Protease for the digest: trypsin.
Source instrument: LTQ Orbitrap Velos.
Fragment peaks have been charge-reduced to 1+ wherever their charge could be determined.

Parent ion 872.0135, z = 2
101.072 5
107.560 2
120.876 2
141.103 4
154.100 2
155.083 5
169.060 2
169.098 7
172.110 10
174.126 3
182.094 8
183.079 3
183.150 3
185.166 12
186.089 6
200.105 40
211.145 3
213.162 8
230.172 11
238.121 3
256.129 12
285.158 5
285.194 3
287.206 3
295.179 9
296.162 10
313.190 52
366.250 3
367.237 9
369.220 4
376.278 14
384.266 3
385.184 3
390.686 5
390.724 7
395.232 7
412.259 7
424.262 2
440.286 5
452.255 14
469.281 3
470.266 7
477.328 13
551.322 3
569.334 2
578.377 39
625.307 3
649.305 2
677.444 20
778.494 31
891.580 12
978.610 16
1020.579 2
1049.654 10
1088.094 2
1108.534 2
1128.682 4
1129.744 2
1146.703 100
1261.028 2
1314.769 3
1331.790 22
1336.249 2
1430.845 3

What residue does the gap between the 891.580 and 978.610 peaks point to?
Measured gap 87.030 versus residue mass 87.032: a match to serine (S).

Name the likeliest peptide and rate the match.
QALVGQPASLTVTTK[+229.1629]
Assignment confidence: near certain, 99%
Alternative assignments: -

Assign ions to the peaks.
a1: 101.07
PA-CO internal: 141.10
PA internal: 169.10
a2: 172.11
b2-H2O: 182.09
b2-NH3: 183.08
LV-CO internal: 185.17
GQ internal: 186.09
b2: 200.11
LV internal: 213.16
whole tag: 230.17
VGQ internal: 285.16
a3: 285.19
b3-H2O: 295.18
b3-NH3: 296.16
b3: 313.19
y1: 376.28
a4: 384.27
b4-NH3: 395.23
b4: 412.26
b5-NH3: 452.26
b5: 469.28
PASLT internal: 470.27
y2: 477.33
PASLTV internal: 569.33
y3: 578.38
y4: 677.44
y5: 778.49
y6: 891.58
y7: 978.61
y8: 1049.65
y9: 1146.70
y11-NH3: 1314.77
y11: 1331.79
y12: 1430.85

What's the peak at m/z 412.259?
m/z: 412.259 | Ion: b4 | Description: the first 4 residues (QALV), charge 1+

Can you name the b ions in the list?
b2, b3, b4 and b5.

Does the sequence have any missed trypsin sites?
Missed cleavages: none.

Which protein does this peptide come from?
Tripartite motif-containing protein 3 (Trim3, Q9R1R2), residues 334 to 348.